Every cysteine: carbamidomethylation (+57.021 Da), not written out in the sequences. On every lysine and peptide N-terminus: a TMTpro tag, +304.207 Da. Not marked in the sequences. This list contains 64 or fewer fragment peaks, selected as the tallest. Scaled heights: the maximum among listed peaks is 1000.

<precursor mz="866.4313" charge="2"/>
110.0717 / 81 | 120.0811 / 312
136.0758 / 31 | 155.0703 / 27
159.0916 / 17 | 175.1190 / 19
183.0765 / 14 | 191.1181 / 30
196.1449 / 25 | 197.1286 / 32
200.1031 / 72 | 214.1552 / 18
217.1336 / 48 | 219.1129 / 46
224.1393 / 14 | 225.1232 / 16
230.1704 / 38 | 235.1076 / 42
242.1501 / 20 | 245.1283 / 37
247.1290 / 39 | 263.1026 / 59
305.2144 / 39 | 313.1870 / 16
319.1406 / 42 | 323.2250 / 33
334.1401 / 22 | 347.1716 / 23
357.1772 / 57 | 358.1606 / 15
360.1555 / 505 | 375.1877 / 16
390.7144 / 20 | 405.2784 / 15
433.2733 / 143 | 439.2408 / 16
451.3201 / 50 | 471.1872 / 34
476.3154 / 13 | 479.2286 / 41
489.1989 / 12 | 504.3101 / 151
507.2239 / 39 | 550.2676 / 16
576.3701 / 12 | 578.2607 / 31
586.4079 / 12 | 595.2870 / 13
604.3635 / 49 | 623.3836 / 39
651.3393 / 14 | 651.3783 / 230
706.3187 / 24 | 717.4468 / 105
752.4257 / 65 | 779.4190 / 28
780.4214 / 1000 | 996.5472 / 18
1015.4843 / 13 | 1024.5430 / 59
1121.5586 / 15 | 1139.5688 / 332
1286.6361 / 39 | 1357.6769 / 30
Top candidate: QAFEPFDFAQLD
Probability correct: 99%
Modified residues: only the fixed ones; Calculated monoisotopic mass: 1730.8476 Da; Mass error: +0.2 ppm; Protein match: CWF19-like protein 1 (CWF19L1, A0A9F2WCM5); Location: 527-538; Protein's organism: Python bivittatus; Stretches of unproven order: P5-F6, L11-D12
Peak annotations:
m/z 120.0811: F immonium
m/z 191.1181: int(AF-CO)
m/z 200.1031: int(AQ)
m/z 214.1552: int(QL-CO)
m/z 217.1336: int(PF-CO)
m/z 219.1129: int(AF)
m/z 235.1076: int(FD-CO)
m/z 242.1501: int(QL)
m/z 245.1283: int(PF)
m/z 247.1290: y2
m/z 263.1026: int(FD)
m/z 305.2144: tag ion
m/z 313.1870: int(AQL)
m/z 334.1401: int(DFA)
m/z 347.1716: int(FAQ)
m/z 357.1772: y3-H2O
m/z 358.1606: y3-NH3
m/z 360.1555: int(PFD)
m/z 375.1877: y3
m/z 405.2784: a1
m/z 433.2733: b1
m/z 476.3154: a2
m/z 489.1989: int(EPFD)
m/z 504.3101: b2
m/z 507.2239: int(PFDF)
m/z 578.2607: int(PFDFA)
m/z 623.3836: a3
m/z 651.3783: b3
m/z 706.3187: int(PFDFAQ)
m/z 752.4257: a4
m/z 780.4214: b4
m/z 996.5472: a6
m/z 1024.5430: b6
m/z 1121.5586: b7-H2O
m/z 1139.5688: b7
m/z 1286.6361: b8
m/z 1357.6769: b9

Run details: Species of origin: Python bivittatus. The sample: material: heart ventricle tissue; mixed: pooled feeding timepoints (TMT multiplex). Cleavage enzyme: trypsin. Data were collected on Q Exactive HF-X. Where isotope peaks gave a fragment's charge, it was converted to its singly charged m/z.